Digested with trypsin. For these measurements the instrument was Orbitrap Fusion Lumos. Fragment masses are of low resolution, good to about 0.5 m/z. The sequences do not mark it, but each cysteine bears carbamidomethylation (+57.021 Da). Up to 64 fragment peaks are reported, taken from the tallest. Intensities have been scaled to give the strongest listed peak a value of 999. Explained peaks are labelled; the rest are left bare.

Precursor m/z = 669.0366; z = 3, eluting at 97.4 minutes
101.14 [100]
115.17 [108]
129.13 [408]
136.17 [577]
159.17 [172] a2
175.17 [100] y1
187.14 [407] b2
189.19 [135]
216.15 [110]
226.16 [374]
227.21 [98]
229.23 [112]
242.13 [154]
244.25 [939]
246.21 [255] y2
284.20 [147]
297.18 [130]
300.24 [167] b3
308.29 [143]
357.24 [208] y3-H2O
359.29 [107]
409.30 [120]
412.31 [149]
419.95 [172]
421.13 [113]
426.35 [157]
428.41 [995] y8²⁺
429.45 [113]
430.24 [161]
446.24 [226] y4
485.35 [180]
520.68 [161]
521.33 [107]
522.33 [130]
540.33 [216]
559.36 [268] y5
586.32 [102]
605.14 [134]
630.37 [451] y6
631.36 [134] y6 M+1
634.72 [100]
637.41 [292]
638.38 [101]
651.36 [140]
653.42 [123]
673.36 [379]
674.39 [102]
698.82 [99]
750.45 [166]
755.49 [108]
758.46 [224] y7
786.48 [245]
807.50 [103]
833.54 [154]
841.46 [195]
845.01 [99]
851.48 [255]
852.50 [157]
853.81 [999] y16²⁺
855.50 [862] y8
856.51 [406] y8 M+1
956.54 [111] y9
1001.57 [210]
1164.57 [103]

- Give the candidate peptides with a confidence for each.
  DALPPLTLDLTPQALAEAR
Match confidence: 0.99

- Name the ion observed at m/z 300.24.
  m/z 300.24: b3, the first 3 residues (DAL), charge 1+.

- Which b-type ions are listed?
  b2 and b3.

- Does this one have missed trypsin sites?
  Missed cleavages: none.